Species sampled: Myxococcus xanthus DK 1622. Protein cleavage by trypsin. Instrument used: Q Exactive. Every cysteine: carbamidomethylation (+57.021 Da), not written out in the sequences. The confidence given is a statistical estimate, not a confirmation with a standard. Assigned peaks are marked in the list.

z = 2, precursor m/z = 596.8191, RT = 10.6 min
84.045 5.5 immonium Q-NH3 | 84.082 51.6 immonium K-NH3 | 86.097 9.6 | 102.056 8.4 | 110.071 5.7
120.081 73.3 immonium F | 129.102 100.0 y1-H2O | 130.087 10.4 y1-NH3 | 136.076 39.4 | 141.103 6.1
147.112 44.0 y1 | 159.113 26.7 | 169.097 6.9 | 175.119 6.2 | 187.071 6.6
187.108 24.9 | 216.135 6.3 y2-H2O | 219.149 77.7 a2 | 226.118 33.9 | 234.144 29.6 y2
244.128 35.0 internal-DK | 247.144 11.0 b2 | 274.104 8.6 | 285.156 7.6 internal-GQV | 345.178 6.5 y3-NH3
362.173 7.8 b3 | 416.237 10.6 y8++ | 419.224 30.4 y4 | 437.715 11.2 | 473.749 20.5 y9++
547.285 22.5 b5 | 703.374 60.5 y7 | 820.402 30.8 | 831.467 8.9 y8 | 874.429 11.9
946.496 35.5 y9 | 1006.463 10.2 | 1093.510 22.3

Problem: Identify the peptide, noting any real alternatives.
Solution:
1. VFDKGQVGQSK [99%]

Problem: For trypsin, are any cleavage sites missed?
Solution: Yes, 1; the enzyme did not cut after K4.

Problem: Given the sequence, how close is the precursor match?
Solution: Error in ppm: -1.0 (calculated m/z 596.8197).

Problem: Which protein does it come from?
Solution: Dihydroorotase (pyrC, Q1D6L8), residues 424 to 434.

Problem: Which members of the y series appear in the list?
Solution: y1, y2, y4, y7, y8 and y9.